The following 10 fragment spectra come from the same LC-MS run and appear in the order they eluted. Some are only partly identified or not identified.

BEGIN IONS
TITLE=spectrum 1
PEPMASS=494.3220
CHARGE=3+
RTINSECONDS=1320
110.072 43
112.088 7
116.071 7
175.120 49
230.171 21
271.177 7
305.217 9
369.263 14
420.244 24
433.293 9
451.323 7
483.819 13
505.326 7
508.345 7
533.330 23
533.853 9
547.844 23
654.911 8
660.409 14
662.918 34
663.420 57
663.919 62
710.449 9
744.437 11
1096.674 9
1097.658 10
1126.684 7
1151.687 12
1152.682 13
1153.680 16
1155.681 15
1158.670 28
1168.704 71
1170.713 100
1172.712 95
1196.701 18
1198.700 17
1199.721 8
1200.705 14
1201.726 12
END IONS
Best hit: (tmtpro)-K(tmtpro)QTQVLR (confidence 90%)
Calculated mass: 1479.9382 Da | Precursor mass error: +4.0 ppm | Backbone bonds with an ion: 5 of 6
Ion assignments:
112.088 Imm-R-NH3
175.120 y1
271.177 y2-NH3
305.217 whole tag
369.263 b1^2
433.293 b2^2
483.819 b3^2
547.844 b4^2
744.437 y6

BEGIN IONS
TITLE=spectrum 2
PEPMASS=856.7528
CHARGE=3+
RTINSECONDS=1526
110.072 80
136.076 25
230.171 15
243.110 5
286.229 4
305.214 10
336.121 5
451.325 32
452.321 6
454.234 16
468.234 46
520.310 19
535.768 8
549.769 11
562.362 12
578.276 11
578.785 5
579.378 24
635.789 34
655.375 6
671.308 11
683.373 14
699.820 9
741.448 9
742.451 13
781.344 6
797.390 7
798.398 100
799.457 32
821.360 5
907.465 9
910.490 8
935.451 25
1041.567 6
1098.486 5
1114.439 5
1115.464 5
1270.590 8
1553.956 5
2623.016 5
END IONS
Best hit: (tmtpro)-TNYDHYGDAGENQGYQK(tmtpro) (confidence 99%)
Calculated mass: 2567.2174 Da | Precursor mass error: +7.5 ppm | Backbone bonds with an ion: 15 of 16
Ion assignments:
110.072 Imm-H
136.076 Imm-Y
243.110 internal NQ
305.214 whole tag
336.121 internal YGD
451.325 y1
468.234 b5^2
520.310 b2
549.769 b6^2
562.362 y2-NH3
578.276 b7^2
579.378 y2
635.789 b8^2
655.375 a3
671.308 b9^2
683.373 b3
699.820 b10^2
742.451 y3
798.398 b4
799.457 y4
821.360 b12^2
907.465 a5
910.490 y5-NH3
935.451 b5
1041.567 y6
1270.590 b8

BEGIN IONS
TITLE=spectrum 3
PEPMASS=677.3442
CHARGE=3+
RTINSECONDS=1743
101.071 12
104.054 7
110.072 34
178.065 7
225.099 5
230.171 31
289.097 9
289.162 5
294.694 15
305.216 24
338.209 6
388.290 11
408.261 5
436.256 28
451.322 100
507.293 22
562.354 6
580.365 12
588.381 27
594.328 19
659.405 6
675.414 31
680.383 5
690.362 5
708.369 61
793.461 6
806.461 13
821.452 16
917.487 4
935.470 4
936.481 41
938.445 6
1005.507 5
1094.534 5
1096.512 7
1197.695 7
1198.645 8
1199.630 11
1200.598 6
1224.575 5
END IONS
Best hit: (tmtpro)-MASNLDC(cam)QMSHK(tmtpro) (confidence 99%)
Calculated mass: 2029.0040 Da | Precursor mass error: +3.3 ppm | Backbone bonds with an ion: 11 of 11
Ion assignments:
101.071 Imm-Q
104.054 Imm-M
110.072 Imm-H
225.099 internal SH
289.097 internal C(cam)Q
294.694 y2^2
305.216 whole tag
338.209 y3^2
408.261 a1
436.256 b1
451.322 y1
507.293 b2
588.381 y2
594.328 b3
675.414 y3
690.362 b4-H2O
708.369 b4
793.461 a5
806.461 y4
821.452 b5
917.487 y5-NH3
936.481 b6
1094.534 y6
1096.512 b7
1224.575 b8

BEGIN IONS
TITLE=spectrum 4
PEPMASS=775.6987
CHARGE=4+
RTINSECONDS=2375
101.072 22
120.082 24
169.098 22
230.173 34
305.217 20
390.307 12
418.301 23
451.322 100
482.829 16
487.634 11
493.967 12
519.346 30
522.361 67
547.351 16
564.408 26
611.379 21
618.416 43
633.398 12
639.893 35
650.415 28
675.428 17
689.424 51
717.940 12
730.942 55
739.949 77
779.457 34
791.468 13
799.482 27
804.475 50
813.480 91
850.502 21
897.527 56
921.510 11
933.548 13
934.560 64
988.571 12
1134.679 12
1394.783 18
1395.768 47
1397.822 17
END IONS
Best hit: (tmtpro)-NLK(tmtpro)EQGVTFPAIGSQAAEQAK(tmtpro) (confidence 99%)
Calculated mass: 3098.7546 Da | Precursor mass error: +3.6 ppm | Backbone bonds with an ion: 13 of 20
Ion assignments:
101.072 Imm-Q
120.082 Imm-F
169.098 internal PA
305.217 whole tag
451.322 y1
482.829 b3^2
522.361 y2
547.351 b4^2
611.379 b5^2
633.398 y3-NH3
639.893 b6^2
650.415 y3
689.424 b7^2
730.942 b8-H2O^2
739.949 b8^2
779.457 y4
804.475 b9-H2O^2
813.480 b9^2
850.502 y5
897.527 b11^2
Probably mixed in: (tmtpro)-LTVPSADLK(tmtpro) (2+, m/z 776.49): b2 519.346, y2 564.408, b3 618.416, y6 934.560, b7 988.571, y8 1134.679

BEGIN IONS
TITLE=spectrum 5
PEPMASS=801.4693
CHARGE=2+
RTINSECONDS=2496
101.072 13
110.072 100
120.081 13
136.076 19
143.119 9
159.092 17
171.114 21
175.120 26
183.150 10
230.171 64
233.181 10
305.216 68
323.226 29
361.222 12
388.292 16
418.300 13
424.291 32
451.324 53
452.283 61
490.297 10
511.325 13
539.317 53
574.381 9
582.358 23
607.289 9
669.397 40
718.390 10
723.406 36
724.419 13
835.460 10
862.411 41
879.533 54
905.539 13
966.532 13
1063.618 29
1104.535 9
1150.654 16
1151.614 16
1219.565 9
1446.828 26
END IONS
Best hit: (tmtpro)-FSPSPLSMK(tmtpro) (confidence 99%)
Calculated mass: 1600.9144 Da | Precursor mass error: +6.0 ppm | Backbone bonds with an ion: 6 of 8
Ion assignments:
120.081 Imm-F
305.216 whole tag
424.291 a1
451.324 y1
452.283 b1
511.325 a2
539.317 b2
582.358 y2
669.397 y3
723.406 b4
879.533 y5
1063.618 y7
1150.654 y8
1151.614 b8

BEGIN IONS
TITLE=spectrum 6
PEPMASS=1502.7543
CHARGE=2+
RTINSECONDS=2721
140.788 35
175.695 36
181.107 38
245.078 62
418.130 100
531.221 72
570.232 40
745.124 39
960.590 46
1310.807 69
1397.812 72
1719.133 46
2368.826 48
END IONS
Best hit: (ac)-MEDIDQSSLVSSSADSPPRPPPAFK(tmtpro) (confidence 60%)
Ion assignments:
245.078 internal ED
418.130 b3
531.221 b4
960.590 y6
1310.807 y9
1397.812 y10

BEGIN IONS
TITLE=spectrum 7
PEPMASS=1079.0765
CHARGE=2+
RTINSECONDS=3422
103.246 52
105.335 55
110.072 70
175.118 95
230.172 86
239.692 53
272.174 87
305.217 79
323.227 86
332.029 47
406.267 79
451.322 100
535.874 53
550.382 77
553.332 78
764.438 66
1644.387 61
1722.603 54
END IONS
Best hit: (tmtpro)-TFPNWMENPWVK(tmtpro) (confidence 90%)
Calculated mass: 2156.1374 Da | Precursor mass error: +0.5 ppm | Backbone bonds with an ion: 5 of 11
Ion assignments:
305.217 whole tag
406.267 b1
451.322 y1
550.382 y2
553.332 b2
764.438 b4

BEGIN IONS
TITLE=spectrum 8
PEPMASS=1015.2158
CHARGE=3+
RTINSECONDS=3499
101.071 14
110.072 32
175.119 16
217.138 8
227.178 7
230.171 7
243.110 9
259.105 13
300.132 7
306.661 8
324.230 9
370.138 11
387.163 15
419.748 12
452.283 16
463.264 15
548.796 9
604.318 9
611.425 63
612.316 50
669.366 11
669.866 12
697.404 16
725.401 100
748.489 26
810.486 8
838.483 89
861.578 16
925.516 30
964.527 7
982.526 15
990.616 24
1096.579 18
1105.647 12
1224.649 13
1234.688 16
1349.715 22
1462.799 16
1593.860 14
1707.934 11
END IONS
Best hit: (tmtpro)-FC(cam)IISGNQLLMLDEDEIHPLLIR (confidence 99%)
Calculated mass: 3042.6207 Da | Precursor mass error: +1.6 ppm | Backbone bonds with an ion: 18 of 22
Ion assignments:
101.071 Imm-Q
110.072 Imm-H
175.119 y1
227.178 internal II
243.110 internal NQ
259.105 internal SGN
300.132 internal GNQ
324.230 internal PLL
387.163 internal SGNQ
452.283 b1
611.425 y5
612.316 b2
697.404 a3
725.401 b3
748.489 y6
810.486 a4
838.483 b4
861.578 y7
925.516 b5
964.527 b6-H2O
982.526 b6
990.616 y8
1096.579 b7
1105.647 y9
1224.649 b8
1234.688 y10
1349.715 y11
1462.799 y12
1593.860 y13

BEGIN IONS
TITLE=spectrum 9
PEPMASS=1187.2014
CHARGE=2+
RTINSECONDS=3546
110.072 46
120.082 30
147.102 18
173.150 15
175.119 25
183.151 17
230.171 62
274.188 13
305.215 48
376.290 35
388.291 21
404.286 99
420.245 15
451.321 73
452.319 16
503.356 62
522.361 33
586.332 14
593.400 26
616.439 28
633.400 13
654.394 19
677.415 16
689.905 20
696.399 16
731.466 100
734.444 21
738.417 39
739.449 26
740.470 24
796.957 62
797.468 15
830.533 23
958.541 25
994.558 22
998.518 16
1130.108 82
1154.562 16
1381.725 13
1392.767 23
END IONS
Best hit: (tmtpro)-VVLDVGSGTGILSMFAAK(tmtpro) (confidence 90%)
Calculated mass: 2372.3634 Da | Precursor mass error: +10.4 ppm | Backbone bonds with an ion: 10 of 17
Ion assignments:
120.082 Imm-F
305.215 whole tag
376.290 a1
404.286 b1
451.321 y1
503.356 b2
522.361 y2
593.400 y3
616.439 b3
731.466 b4
740.470 y4
830.533 b5
958.541 y6

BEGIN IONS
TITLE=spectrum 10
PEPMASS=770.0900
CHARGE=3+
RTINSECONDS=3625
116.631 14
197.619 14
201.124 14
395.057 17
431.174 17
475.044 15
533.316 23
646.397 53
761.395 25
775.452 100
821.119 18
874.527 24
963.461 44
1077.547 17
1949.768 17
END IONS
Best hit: (tmtpro)-DLLEVTSGLISDDIINMR (confidence 90%)
Calculated mass: 2307.2317 Da | Precursor mass error: +7.1 ppm | Backbone bonds with an ion: 6 of 17
Ion assignments:
201.124 internal VT
431.174 internal ISDD
533.316 b2
646.397 b3
761.395 y6
775.452 b4
874.527 b5
963.461 y8

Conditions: Biological source: Mus musculus. The sample: material: medial prefrontal cortex. Proteins were cut into peptides with trypsin. For these measurements the instrument was Orbitrap Fusion Lumos.